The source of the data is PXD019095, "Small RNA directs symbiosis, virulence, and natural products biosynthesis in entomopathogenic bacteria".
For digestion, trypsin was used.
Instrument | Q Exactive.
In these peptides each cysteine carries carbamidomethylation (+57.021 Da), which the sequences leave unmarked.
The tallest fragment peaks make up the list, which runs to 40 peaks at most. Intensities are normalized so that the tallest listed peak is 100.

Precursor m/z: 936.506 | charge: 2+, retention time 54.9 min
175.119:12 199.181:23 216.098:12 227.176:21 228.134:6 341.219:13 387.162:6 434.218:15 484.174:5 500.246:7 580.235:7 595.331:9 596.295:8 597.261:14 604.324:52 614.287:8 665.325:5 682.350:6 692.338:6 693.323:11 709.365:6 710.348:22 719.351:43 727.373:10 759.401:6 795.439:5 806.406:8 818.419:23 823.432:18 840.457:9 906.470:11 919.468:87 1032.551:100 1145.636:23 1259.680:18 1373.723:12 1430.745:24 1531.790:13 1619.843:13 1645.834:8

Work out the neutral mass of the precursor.
The neutral mass is 1870.997 Da, from (m/z − 1.00728) × 2.

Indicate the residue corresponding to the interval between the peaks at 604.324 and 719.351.
The gap comes to 115.027. The residue that fits is aspartate (D), residue mass 115.027.

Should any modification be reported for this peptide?
Negative.

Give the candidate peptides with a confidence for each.
ILNTGNNIITVDGLCVR - 0.99

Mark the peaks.
y1 at 175.119, a2 at 199.181, internal NT at 216.098, b2 at 227.176, internal LN at 228.134, b3 at 341.219, internal NTGN at 387.162, y3 at 434.218, y5 at 604.324, b7-H2O at 709.365, b7-NH3 at 710.348, y6 at 719.351, b7 at 727.373, y7 at 818.419, b8 at 840.457, y8 at 919.468, y9 at 1032.551, y10 at 1145.636, y11 at 1259.680, y12 at 1373.723, y13 at 1430.745, y14 at 1531.790, y15 at 1645.834